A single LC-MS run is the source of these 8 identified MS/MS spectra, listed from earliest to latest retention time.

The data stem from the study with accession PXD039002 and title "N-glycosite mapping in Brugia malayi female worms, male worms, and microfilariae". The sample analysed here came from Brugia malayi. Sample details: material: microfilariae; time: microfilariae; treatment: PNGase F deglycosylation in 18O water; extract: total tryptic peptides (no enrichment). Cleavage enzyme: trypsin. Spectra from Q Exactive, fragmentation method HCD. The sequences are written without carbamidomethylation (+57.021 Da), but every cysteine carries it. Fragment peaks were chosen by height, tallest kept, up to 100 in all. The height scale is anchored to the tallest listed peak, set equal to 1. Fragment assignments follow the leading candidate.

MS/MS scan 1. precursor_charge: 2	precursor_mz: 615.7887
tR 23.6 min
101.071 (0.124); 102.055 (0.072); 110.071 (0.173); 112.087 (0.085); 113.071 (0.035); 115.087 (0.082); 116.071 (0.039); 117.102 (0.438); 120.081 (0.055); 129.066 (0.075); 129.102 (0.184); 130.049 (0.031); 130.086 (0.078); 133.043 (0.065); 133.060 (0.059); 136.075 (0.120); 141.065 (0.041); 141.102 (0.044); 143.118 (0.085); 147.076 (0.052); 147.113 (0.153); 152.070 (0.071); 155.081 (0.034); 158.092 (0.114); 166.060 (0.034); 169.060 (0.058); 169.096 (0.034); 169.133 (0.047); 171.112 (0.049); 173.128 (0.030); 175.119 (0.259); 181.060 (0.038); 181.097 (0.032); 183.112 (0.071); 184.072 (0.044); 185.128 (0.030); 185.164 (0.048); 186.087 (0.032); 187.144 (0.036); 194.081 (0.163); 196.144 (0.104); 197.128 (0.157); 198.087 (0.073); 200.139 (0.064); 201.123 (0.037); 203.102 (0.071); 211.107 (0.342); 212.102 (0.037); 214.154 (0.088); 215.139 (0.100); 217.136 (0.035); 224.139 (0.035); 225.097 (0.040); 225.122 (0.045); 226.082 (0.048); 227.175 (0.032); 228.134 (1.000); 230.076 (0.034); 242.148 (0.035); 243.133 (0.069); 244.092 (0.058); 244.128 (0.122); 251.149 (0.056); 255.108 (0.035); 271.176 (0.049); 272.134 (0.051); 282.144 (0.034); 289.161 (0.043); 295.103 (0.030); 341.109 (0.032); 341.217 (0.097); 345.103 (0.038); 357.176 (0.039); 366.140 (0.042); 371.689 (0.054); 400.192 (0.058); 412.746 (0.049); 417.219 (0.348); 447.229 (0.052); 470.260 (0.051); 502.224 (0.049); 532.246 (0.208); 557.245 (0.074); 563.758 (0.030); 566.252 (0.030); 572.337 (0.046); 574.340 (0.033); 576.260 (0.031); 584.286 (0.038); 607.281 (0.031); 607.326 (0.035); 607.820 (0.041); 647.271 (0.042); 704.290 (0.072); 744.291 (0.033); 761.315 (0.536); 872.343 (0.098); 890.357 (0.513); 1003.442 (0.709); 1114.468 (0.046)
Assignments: 175.119 = y1; 289.161 = y2; 417.219 = y3; 532.246 = y4; 647.271 = y5; 704.290 = y6; 761.315 = y7; 890.357 = y8; 1003.442 = y9; 502.224 = y9^2+; 566.252 = y10^2+; 228.134 = b2; 341.217 = b3; 470.260 = b4; 158.092 = y1-NH3; 272.134 = y2-NH3; 400.192 = y3-NH3; 744.291 = y7-NH3; 872.343 = y8-H2O; 1114.468 = y10-NH3; 557.245 = y10-H2O^2+; 211.107 = b2-NH3; 200.139 = a2; 214.154 = int. QI-CO; 215.139 = int. IE-CO; 225.122 = int. IE-H2O; 230.076 = int. GGD; 242.148 = int. QI; 243.133 = int. IE; 244.092 = int. DQ; 345.103 = int. GGDD; 357.176 = int. IEGG; 101.071 = imm. Q; 102.055 = imm. E; 112.087 = imm. R-NH3
Call: VQIEGGDDQNR
ID confidence: confident, 99%

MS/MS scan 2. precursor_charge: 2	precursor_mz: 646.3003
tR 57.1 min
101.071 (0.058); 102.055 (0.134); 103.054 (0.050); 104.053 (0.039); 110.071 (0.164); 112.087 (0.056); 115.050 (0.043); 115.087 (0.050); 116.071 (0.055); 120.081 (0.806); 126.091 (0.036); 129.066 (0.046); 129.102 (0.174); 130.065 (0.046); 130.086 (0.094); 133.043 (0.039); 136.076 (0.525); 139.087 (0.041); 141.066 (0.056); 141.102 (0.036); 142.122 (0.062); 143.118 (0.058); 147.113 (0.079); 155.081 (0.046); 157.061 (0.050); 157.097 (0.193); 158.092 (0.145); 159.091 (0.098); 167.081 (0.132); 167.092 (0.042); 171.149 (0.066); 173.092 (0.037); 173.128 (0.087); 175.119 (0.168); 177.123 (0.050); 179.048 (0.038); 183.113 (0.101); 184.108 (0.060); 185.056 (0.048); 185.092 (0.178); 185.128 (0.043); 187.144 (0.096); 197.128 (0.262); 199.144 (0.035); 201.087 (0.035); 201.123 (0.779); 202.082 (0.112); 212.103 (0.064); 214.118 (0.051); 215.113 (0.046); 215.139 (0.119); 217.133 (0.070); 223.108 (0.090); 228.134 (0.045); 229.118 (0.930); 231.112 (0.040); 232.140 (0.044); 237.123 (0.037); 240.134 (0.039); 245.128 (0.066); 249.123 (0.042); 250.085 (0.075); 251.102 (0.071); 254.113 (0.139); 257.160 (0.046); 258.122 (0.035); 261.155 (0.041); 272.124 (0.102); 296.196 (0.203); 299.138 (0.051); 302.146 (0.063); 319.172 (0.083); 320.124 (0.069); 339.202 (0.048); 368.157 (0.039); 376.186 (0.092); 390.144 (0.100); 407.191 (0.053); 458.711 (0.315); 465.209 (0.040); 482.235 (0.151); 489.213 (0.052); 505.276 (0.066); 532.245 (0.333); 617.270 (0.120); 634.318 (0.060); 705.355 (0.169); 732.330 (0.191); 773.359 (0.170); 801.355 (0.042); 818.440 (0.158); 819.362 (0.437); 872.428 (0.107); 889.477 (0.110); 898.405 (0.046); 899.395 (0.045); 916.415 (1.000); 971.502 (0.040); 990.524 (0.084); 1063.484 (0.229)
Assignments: 175.119 = y1; 232.140 = y2; 319.172 = y3; 482.235 = y4; 732.330 = y6; 819.362 = y7; 916.415 = y8; 458.711 = y8^2+; 1063.484 = y9; 532.245 = y9^2+; 229.118 = b2; 376.186 = b3; 158.092 = y1-NH3; 215.113 = y2-NH3; 302.146 = y3-NH3; 465.209 = y4-NH3; 801.355 = y7-H2O; 898.405 = y8-H2O; 899.395 = y8-NH3; 201.123 = a2; 157.097 = int. PS-CO; 167.081 = int. PS-H2O; 185.092 = int. PS; 217.133 = int. FP-CO; 223.108 = int. SY-CO; 245.128 = int. FP; 251.102 = int. SY; 254.113 = int. PSS-H2O; 272.124 = int. PSS; 102.055 = imm. E; 112.087 = imm. R-NH3; 120.081 = imm. F; 136.076 = imm. Y
Call: VEFPSSYYSGR
ID confidence: confident, 99%

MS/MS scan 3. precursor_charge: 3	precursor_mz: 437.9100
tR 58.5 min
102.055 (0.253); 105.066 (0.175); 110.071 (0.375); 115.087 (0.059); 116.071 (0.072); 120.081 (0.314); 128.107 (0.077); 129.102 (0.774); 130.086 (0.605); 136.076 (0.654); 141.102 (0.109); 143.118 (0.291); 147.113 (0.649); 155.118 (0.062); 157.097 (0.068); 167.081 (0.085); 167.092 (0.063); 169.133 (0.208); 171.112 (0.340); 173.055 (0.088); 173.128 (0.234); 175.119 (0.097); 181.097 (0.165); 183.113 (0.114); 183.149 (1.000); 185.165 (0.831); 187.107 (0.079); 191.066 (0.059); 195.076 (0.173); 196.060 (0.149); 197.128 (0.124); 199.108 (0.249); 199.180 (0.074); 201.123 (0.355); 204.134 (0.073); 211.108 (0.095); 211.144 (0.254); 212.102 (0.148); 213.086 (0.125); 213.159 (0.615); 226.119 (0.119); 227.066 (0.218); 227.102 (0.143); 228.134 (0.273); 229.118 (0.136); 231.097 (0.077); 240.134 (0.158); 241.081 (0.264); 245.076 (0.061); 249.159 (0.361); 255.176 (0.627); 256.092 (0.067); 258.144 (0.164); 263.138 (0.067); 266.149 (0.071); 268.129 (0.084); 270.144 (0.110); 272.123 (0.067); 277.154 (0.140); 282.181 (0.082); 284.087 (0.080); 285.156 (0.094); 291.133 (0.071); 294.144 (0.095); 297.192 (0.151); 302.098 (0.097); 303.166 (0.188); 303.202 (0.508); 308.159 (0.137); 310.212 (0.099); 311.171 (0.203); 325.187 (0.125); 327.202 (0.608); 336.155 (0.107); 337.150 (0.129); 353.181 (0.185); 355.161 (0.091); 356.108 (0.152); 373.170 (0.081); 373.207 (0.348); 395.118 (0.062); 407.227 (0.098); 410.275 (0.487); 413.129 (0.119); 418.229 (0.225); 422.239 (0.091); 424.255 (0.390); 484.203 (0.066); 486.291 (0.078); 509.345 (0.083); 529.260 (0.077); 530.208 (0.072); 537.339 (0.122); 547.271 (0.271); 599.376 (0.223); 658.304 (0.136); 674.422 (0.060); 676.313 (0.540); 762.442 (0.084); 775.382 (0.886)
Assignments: 147.113 = y1; 303.202 = y3; 418.229 = y4; 547.271 = y5; 676.313 = y6; 775.382 = y7; 213.159 = b2; 327.202 = b3; 424.255 = b4; 537.339 = b5; 129.102 = y1-H2O; 130.086 = y1-NH3; 529.260 = y5-H2O; 658.304 = y6-H2O; 407.227 = b4-NH3; 185.165 = a2; 509.345 = a5; 272.123 = int. DGV; 284.087 = int. EDG-H2O; 302.098 = int. EDG; 310.212 = int. PIV; 325.187 = int. LNP; 102.055 = imm. E
Call: VLNPIVEEDGVK
ID confidence: confident, 99%

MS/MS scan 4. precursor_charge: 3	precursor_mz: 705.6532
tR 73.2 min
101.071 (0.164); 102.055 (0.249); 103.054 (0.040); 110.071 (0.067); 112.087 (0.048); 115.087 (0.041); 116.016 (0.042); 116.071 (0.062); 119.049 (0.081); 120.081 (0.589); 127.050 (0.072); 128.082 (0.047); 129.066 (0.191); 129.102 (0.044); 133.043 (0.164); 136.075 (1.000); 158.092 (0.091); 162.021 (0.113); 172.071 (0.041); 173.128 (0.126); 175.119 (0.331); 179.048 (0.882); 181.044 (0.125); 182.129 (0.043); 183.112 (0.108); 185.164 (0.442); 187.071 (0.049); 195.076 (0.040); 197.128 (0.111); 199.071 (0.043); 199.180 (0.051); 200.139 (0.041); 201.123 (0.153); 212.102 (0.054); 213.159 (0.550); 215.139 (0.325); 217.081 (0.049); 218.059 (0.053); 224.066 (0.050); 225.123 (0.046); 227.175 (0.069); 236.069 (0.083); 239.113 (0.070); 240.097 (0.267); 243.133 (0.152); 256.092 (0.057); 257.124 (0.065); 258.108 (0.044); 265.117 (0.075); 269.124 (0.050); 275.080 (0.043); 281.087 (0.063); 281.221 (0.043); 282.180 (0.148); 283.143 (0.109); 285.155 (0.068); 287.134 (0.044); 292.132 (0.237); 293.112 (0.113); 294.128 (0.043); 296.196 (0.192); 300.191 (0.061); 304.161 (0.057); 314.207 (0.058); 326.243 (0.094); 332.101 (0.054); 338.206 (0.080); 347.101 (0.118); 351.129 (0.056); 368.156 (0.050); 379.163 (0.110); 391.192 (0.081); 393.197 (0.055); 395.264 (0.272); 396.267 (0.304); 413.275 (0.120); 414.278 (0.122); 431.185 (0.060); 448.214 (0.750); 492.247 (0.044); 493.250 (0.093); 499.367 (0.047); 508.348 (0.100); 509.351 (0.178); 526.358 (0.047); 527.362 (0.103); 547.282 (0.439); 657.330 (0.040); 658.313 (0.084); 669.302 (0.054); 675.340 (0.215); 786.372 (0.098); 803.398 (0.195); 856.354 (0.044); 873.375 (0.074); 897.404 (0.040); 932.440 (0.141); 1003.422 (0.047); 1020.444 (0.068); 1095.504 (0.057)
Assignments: 175.119 = y1; 304.161 = y2; 391.192 = y3; 448.214 = y4; 547.282 = y5; 675.340 = y6; 803.398 = y7; 932.440 = y8; 1095.504 = y9; 243.133 = b2; 873.375 = b8; 1020.444 = b9; 158.092 = y1-NH3; 287.134 = y2-NH3; 431.185 = y4-NH3; 657.330 = y6-H2O; 658.313 = y6-NH3; 786.372 = y7-NH3; 393.197 = y7-H2O^2+; 225.123 = b2-H2O; 338.206 = b3-H2O; 669.302 = b6-H2O; 856.354 = b8-NH3; 1003.422 = b9-NH3; 102.055 = a1; 215.139 = a2; 172.071 = int. GN; 187.071 = int. GE; 199.071 = int. SE-H2O; 199.180 = int. LL-CO; 217.081 = int. SE; 218.059 = int. CG; 227.175 = int. LL; 240.097 = int. EQ-H2O; 257.124 = int. QQ; 258.108 = int. EQ; 265.117 = int. YE-CO; 275.080 = int. NC; 285.155 = int. LGN; 293.112 = int. YE; 332.101 = int. GNC; 347.101 = int. CGE; 101.071 = imm. Q; 112.087 = imm. R-NH3; 120.081 = imm. F; 133.043 = imm. C(cam); 136.075 = imm. Y
Call: ELLGNCGEFYEQQVGSER
ID confidence: confident, 99%

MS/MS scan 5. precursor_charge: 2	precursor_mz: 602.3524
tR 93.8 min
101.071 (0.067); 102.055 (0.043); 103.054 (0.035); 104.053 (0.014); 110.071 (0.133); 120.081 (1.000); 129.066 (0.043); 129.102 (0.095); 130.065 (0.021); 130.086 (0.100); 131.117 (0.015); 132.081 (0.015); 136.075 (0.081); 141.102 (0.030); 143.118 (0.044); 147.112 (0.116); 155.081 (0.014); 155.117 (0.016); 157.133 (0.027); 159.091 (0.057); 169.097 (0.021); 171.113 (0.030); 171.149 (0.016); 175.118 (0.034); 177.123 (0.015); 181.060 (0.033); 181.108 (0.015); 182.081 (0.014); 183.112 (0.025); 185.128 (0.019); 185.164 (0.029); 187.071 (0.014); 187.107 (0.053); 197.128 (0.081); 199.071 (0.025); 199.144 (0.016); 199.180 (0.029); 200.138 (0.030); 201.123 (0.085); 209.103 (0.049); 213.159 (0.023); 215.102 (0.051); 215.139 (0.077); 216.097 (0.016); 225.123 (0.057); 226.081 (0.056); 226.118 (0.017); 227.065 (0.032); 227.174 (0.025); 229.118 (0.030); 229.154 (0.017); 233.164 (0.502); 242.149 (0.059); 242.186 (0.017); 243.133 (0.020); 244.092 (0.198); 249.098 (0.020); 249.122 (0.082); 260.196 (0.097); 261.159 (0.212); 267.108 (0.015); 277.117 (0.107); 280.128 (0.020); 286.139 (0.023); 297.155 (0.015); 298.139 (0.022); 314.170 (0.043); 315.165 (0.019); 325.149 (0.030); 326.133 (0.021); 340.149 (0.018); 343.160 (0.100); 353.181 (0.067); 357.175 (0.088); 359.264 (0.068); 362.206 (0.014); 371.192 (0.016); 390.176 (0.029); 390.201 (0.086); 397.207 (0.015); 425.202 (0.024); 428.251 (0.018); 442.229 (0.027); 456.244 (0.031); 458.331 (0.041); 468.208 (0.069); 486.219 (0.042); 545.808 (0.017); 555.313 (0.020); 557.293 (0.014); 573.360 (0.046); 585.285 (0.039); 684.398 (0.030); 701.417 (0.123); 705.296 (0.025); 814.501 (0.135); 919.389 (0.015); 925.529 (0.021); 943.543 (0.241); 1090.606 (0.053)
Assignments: 147.112 = y1; 260.196 = y2; 359.264 = y3; 458.331 = y4; 573.360 = y5; 701.417 = y6; 814.501 = y7; 943.543 = y8; 1090.606 = y9; 545.808 = y9^2+; 261.159 = b2; 390.201 = b3; 129.102 = y1-H2O; 130.086 = y1-NH3; 242.186 = y2-H2O; 925.529 = y8-H2O; 233.164 = a2; 362.206 = a3; 171.149 = int. VV-CO; 185.164 = int. VL-CO; 187.107 = int. DV-CO; 199.144 = int. VV; 213.159 = int. VL; 215.102 = int. DV; 215.139 = int. EI-CO; 216.097 = int. QD-CO; 225.123 = int. EI-H2O; 242.149 = int. IQ; 243.133 = int. EI; 244.092 = int. QD; 249.122 = int. FE-CO; 277.117 = int. FE; 314.170 = int. DVV; 343.160 = int. QDV; 353.181 = int. EIQ-H2O; 357.175 = int. IQD; 371.192 = int. EIQ; 442.229 = int. QDVV; 456.244 = int. IQDV; 486.219 = int. EIQD; 101.071 = imm. Q; 102.055 = imm. E; 120.081 = imm. F
Call: LFEIQDVVLK
ID confidence: confident, 99%

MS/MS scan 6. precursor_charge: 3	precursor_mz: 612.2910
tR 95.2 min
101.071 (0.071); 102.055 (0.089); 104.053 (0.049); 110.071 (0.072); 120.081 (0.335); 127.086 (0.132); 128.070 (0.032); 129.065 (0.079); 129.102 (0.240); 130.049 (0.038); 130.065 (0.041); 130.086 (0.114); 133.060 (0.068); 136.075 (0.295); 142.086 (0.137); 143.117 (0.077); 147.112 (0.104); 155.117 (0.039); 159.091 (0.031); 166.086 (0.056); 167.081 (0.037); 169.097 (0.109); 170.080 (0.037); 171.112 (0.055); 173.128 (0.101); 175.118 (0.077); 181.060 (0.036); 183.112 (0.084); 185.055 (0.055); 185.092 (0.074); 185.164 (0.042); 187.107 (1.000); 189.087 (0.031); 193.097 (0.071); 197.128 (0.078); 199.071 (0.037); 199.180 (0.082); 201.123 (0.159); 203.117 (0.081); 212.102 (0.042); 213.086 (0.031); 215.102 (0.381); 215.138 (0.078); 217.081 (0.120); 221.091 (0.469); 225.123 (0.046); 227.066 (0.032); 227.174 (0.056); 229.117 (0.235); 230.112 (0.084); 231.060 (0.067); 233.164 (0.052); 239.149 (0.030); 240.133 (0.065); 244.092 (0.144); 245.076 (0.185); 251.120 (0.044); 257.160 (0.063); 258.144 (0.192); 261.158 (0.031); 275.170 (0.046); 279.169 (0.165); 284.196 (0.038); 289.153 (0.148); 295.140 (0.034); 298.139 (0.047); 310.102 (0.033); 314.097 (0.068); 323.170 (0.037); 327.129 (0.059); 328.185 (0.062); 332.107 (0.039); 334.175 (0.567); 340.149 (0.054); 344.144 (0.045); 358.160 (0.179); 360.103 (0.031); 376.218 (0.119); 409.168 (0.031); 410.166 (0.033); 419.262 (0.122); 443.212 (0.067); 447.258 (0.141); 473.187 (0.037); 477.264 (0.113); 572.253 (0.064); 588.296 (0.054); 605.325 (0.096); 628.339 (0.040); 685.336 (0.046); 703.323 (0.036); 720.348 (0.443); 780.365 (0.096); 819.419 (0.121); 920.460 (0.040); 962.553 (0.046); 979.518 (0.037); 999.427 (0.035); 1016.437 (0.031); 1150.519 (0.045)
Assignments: 147.112 = y1; 275.170 = y2; 376.218 = y3; 477.264 = y4; 605.325 = y5; 720.348 = y6; 819.419 = y7; 920.460 = y8; 1150.519 = y10; 215.102 = b2; 328.185 = b3; 443.212 = b4; 572.253 = b5; 685.336 = b6; 1016.437 = b9; 129.102 = y1-H2O; 130.086 = y1-NH3; 257.160 = y2-H2O; 258.144 = y2-NH3; 588.296 = y5-NH3; 703.323 = y6-NH3; 187.107 = a2; 314.097 = int. DDT-H2O; 332.107 = int. DDT; 340.149 = int. LDE-H2O; 344.144 = int. IDD; 358.160 = int. LDE; 473.187 = int. DEID; 101.071 = imm. Q; 102.055 = imm. E
Call: DVLDEIDDTVDQTTQK
ID confidence: confident, 99%

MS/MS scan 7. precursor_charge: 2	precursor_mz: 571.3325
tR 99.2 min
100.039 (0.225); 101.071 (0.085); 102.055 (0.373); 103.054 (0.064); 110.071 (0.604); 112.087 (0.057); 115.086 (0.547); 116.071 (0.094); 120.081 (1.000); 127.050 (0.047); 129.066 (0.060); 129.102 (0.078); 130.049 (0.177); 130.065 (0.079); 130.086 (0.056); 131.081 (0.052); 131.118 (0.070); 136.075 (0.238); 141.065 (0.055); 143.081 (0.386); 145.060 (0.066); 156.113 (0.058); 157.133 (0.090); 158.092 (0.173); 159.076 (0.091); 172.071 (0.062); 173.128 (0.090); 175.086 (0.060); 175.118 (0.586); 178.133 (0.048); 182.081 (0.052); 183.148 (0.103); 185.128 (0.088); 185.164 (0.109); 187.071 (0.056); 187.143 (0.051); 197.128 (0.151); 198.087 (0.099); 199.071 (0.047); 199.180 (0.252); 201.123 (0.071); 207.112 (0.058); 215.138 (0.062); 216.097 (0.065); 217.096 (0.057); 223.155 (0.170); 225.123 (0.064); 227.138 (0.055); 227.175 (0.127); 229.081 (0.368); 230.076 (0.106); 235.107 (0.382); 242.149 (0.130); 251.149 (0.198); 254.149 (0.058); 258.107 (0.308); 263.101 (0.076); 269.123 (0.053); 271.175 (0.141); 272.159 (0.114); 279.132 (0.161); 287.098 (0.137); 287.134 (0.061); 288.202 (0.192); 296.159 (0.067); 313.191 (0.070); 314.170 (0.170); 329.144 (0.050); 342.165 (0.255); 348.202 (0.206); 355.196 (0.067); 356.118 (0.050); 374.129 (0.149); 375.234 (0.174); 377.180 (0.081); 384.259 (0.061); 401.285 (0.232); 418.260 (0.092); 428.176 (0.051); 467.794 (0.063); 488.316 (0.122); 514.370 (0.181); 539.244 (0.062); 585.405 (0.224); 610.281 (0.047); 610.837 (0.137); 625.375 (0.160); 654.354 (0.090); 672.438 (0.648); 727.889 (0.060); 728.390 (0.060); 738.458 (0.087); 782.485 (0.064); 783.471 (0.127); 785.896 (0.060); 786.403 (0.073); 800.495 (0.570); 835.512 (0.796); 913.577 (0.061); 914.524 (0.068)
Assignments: 175.118 = y1; 288.202 = y2; 401.285 = y3; 514.370 = y4; 585.405 = y5; 672.438 = y6; 800.495 = y7; 913.577 = y8; 100.039 = b1; 229.081 = b2; 342.165 = b3; 158.092 = y1-NH3; 271.175 = y2-NH3; 384.259 = y3-NH3; 782.485 = y7-H2O; 783.471 = y7-NH3; 539.244 = b5-H2O; 610.281 = b6-H2O; 314.170 = a3; 254.149 = int. SAL-H2O; 269.123 = int. QSA-H2O; 272.159 = int. SAL; 287.134 = int. QSA; 101.071 = imm. Q; 102.055 = imm. E; 112.087 = imm. R-NH3
Call: (+42.01)-GELQSALLLR
ID confidence: confident, 99%
Apparently also in the isolation window: AADFSGNDVPLHISIR (3+), giving 143.081 = b2; 258.107 = b3; 375.234 = y3; 488.316 = y4; 625.375 = y5; 738.458 = y6; 835.512 = y7

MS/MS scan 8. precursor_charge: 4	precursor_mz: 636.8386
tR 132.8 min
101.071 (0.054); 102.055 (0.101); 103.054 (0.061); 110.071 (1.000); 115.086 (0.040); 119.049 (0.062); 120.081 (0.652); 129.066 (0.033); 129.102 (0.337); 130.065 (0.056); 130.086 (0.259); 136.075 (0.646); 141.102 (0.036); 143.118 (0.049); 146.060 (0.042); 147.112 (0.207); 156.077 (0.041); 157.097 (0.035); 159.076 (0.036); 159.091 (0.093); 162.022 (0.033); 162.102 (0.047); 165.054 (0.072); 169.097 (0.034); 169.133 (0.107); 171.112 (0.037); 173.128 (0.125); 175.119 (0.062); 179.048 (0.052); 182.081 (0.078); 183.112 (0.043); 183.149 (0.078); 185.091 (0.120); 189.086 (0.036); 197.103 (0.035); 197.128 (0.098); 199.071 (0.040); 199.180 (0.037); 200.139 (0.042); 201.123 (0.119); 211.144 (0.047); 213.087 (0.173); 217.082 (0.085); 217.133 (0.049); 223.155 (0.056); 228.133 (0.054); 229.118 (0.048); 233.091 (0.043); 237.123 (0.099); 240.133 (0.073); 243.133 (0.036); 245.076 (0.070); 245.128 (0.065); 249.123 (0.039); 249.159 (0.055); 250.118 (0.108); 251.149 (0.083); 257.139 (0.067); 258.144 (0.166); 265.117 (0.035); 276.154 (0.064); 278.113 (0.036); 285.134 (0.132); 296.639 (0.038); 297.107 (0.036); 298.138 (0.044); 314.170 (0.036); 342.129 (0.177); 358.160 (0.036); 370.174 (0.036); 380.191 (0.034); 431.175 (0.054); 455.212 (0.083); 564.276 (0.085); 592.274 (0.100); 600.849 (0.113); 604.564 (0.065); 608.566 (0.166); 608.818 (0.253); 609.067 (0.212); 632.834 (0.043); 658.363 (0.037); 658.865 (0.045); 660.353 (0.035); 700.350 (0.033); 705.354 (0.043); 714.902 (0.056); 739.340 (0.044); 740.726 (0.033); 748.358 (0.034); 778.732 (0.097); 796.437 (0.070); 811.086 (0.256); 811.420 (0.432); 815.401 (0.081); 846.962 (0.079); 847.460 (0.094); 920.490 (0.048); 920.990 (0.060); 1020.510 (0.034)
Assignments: 147.112 = y1; 276.154 = y2; 600.849 = y11^2+; 658.363 = y12^2+; 714.902 = y13^2+; 796.437 = y14^2+; 846.962 = y15^2+; 920.490 = y16^2+; 778.732 = y20^3+; 811.086 = y21^3+; 608.566 = y21^4+; 211.144 = b2; 455.212 = b4; 705.354 = b6; 129.102 = y1-H2O; 130.086 = y1-NH3; 258.144 = y2-H2O; 183.149 = a2; 342.129 = int. PDE; 358.160 = int. DEL; 380.191 = int. ELH; 592.274 = int. PDELH; 739.340 = int. PDELHF; 102.055 = imm. E; 110.071 = imm. H; 120.081 = imm. F; 136.075 = imm. Y; 608.818 = y21^4+ M+1; 609.067 = y21^4+ M+2; 658.865 = y12^2+ M+1; 811.420 = y21^3+ M+1; 847.460 = y15^2+ M+1; 920.990 = y16^2+ M+1
Call: LPDELHFTYLDTTGRPVITVEK
ID confidence: confident, 99%